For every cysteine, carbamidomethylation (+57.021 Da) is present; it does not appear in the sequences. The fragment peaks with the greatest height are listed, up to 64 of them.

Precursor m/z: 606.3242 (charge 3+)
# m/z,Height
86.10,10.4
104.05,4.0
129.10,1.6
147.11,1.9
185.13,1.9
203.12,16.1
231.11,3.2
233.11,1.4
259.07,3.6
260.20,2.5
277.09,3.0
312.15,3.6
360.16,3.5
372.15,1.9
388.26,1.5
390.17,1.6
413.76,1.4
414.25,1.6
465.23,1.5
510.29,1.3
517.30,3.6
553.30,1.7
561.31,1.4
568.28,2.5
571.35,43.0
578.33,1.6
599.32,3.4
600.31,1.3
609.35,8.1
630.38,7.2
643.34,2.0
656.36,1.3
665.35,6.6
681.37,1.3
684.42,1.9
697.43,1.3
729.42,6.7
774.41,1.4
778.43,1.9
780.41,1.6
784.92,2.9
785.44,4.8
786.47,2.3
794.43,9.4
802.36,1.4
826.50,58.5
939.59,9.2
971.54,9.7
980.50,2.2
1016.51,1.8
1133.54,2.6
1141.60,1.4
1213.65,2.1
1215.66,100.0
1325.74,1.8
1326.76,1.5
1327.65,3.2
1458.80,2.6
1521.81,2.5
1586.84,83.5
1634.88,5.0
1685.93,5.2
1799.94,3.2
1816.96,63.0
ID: MVEMLNKGETLPVDLK (secure, 99%)
Chemical formula: C79H137N19O25S2 | Calculated mass: 1815.9474 Da | Bond coverage: 9 of 15 | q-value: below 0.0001 | Observed mass: 1815.951 Da
Fragment matches:
147.11  y1
260.20  y2
571.35  y5
684.42  y6
971.54  y9
1326.76  y12
729.42  y13²⁺
1586.84  y14
1685.93  y15
231.11  b2
360.16  b3
1133.54  b10
129.10  y1-H2O
784.92  y14-H2O²⁺
203.12  a2
600.31  prec-H2O³⁺
1816.96  prec
86.10  L/I immonium
104.05  M immonium
Likely co-fragmented peptide: ALLATAHYTVLSISGSSK, 3+, precursor 607.00. Ions: b2 185.13, y5 465.23, y7 665.35, y8 778.43, y11 1141.60, y16 1634.88

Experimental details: The sample analysed here came from Pseudomonas fluorescens. Experimental condition: material: cells; medium: BHI broth; time: 24 h growth; extract: whole-cell lysate, tryptic digest. The protease here was trypsin. The data come from TripleTOF 6600.